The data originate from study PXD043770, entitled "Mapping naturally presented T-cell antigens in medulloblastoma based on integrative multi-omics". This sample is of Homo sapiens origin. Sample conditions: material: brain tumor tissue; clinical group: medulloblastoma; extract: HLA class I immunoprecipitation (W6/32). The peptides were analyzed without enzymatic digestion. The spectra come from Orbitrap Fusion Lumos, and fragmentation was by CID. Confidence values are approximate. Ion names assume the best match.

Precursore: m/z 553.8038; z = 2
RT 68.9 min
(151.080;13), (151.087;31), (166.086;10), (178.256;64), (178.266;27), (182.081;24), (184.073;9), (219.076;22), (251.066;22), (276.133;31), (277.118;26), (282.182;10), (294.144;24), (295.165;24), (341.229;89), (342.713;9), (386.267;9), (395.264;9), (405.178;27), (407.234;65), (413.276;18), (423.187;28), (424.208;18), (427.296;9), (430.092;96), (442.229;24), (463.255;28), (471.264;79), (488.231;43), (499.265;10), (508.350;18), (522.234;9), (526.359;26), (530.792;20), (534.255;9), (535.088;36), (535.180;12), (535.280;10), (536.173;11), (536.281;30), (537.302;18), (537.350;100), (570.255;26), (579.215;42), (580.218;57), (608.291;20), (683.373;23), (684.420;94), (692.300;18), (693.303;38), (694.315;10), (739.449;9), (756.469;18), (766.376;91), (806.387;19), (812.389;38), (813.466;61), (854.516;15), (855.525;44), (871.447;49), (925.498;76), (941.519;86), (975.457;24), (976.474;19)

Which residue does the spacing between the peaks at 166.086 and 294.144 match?
The spacing comes out at 128.058. That corresponds to glutamine (Q), residue mass 128.059.

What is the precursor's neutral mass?
First m/z − 1.00728, then × 2: 1105.593 Da.

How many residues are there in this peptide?
It contains 9 residues.

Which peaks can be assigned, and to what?
537.350 = b(5)+; 684.420 = b(6)+; 766.376 = y(6)+; 341.229 = b(3)+; 941.519 = b(8)+; 471.264 = b(8)++; 407.234 = b(7)++; 813.466 = b(7)+; 276.133 = y(2)-H2O+; 423.187 = y(3)+; 405.178 = y(3)-H2O+; 570.255 = y(4)+; 277.118 = y(2)-NH3+; 294.144 = y(2)+; 166.086 = y(1)+; 282.182 = int ALP; 342.713 = b(6)++

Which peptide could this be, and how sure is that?
RALPVFEQF
Assignment confidence: secure, 99%